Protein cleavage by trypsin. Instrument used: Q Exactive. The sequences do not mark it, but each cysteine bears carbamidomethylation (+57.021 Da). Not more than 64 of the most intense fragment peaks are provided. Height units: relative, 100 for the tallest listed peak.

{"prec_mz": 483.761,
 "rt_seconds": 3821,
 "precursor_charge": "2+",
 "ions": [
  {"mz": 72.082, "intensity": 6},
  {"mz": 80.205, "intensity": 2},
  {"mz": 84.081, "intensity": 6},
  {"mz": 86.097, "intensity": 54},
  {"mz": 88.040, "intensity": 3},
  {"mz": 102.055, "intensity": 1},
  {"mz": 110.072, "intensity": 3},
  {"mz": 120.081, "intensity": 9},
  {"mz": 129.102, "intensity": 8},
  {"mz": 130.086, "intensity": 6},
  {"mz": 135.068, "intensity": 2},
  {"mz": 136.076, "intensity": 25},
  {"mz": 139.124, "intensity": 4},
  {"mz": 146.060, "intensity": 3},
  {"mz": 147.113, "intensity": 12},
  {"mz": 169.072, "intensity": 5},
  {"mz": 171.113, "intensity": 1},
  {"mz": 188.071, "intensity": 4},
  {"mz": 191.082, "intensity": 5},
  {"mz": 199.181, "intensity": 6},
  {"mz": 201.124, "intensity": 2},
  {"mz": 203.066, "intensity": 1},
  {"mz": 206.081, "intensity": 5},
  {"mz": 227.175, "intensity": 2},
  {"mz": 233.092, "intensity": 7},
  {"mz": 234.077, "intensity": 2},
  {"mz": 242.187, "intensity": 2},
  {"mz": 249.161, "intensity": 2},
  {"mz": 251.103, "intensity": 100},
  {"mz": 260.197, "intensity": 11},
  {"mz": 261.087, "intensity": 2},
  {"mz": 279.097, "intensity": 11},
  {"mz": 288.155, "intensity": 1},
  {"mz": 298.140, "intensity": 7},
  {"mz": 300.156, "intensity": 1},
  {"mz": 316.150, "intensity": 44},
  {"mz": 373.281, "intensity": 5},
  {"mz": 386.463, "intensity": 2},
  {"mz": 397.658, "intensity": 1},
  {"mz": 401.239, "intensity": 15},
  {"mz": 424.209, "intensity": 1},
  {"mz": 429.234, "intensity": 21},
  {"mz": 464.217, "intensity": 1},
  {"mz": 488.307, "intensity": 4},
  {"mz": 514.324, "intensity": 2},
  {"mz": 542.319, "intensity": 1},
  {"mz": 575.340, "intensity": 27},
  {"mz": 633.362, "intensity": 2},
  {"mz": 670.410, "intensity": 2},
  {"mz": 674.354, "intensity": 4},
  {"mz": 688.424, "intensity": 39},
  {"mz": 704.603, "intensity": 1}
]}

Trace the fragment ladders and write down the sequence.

From precursor m/z 483.761 and charge 2+, the neutral mass comes to 965.507 Da.

y ions in order from the C-terminus, measured from water plus a proton (19.018):
y1 147.113: +128.095 = K
y2 260.197: +113.084 = L/I
y3 373.281: +113.084 = L/I
y4 488.307: +115.026 = D
y5 575.340: +87.033 = S
y6 688.424: +113.084 = L/I
MH+ minus the last y ion: 278.09 = a gap that fits D + Y, or F + M, or M + M(+15.99) (order open)

These steps get as far as [278.09]LSDLLK, leaving the gaps open. Leu and Ile weigh the same, so both are written L.

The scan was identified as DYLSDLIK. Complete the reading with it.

- DY: calculated 278.090, observed 278.09
Whole peptide: calculated 965.507 Da, measured 965.507.

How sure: firm, 99%
Peaks accounted for: {"imm. K-NH3": 84.08, "imm. L/I": 86.10, "a1": 88.04, "y1-H2O": 129.10, "y1-NH3": 130.09, "imm. Y": 136.08, "y1": 147.11, "internal LI-CO": 199.18, "internal LS": 201.12, "internal SD": 203.07, "internal LI": 227.18, "y2-H2O": 242.19, "a2": 251.10, "y2": 260.20, "b2-H2O": 261.09, "b2": 279.10, "internal LSD-H2O": 298.14, "internal LSD": 316.15, "y3": 373.28, "internal LSDL": 429.23, "y4": 488.31, "y5": 575.34, "y6-H2O": 670.41, "y6": 688.42}